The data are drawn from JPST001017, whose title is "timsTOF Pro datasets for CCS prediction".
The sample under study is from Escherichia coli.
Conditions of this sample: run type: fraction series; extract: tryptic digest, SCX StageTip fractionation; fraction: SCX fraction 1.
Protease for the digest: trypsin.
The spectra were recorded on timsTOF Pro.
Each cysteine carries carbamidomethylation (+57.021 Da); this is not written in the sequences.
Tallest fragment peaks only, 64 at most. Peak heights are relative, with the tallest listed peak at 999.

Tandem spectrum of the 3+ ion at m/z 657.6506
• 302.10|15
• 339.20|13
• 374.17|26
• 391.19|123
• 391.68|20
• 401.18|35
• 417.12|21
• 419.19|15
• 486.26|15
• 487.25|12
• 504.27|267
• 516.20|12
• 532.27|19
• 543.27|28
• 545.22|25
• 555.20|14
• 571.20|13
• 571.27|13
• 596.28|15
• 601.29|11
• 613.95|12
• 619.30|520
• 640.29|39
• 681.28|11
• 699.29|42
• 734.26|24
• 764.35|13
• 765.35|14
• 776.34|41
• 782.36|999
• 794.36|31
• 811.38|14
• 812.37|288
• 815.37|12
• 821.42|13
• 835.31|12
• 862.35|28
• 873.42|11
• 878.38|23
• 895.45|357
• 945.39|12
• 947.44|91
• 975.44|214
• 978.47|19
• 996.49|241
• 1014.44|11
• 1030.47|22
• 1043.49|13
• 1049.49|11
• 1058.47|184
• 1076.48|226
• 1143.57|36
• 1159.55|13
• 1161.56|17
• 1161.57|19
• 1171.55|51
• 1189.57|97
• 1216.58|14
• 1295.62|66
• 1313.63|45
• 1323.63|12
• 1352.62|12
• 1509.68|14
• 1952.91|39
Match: LKDGEDPGYTLYDLSER (very high)
Mods: none
Elemental formula: C86H131N21O32
Precursor error: +1.6 ppm
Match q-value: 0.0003
Source protein: Glutamate decarboxylase beta (gadB, P69911)
Protein positions: 382-398
Observed mass: 1969.930 Da
Stretches of unproven order: L1-E5, S15-R17
Peak labels:
• 302.10|15 <int. DGE>
• 339.20|13 <b3-H2O>
• 374.17|26 <y3-NH3>
• 391.19|123 <y3>
• 391.68|20 <y6++>
• 401.18|35 <unknown>
• 417.12|21 <int. DGED>
• 419.19|15 <int. PGYT>
• 486.26|15 <y4-H2O>
• 487.25|12 <y4-NH3>
• 504.27|267 <y4>
• 516.20|12 <unknown>
• 532.27|19 <int. PGYTL>
• 543.27|28 <b5>
• 545.22|25 <unknown>
• 555.20|14 <unknown>
• 571.20|13 <unknown>
• 571.27|13 <y9-H2O++>
• 596.28|15 <unknown>
• 601.29|11 <y5-H2O>
• 613.95|12 <unknown>
• 619.30|520 <y5>
• 640.29|39 <b6-H2O>
• 681.28|11 <unknown>
• 699.29|42 <unknown>
• 734.26|24 <unknown>
• 764.35|13 <y6-H2O>
• 765.35|14 <unknown>
• 776.34|41 <unknown>
• 782.36|999 <y6>
• 794.36|31 <b8-H2O>
• 811.38|14 <unknown>
• 812.37|288 <b8>
• 815.37|12 <unknown>
• 821.42|13 <unknown>
• 835.31|12 <unknown>
• 862.35|28 <unknown>
• 873.42|11 <unknown>
• 878.38|23 <unknown>
• 895.45|357 <y7>
• 945.39|12 <unknown>
• 947.44|91 <a9>
• 975.44|214 <b9>
• 978.47|19 <y8-H2O>
• 996.49|241 <y8>
• 1014.44|11 <unknown>
• 1030.47|22 <unknown>
• 1043.49|13 <unknown>
• 1049.49|11 <unknown>
• 1058.47|184 <b10-H2O>
• 1076.48|226 <b10>
• 1143.57|36 <unknown>
• 1159.55|13 <y9>
• 1161.56|17 <unknown>
• 1161.57|19 <a11>
• 1171.55|51 <b11-H2O>
• 1189.57|97 <b11>
• 1216.58|14 <y10>
• 1295.62|66 <y11-H2O>
• 1313.63|45 <y11>
• 1323.63|12 <unknown>
• 1352.62|12 <unknown>
• 1509.68|14 <unknown>
• 1952.91|39 <unknown>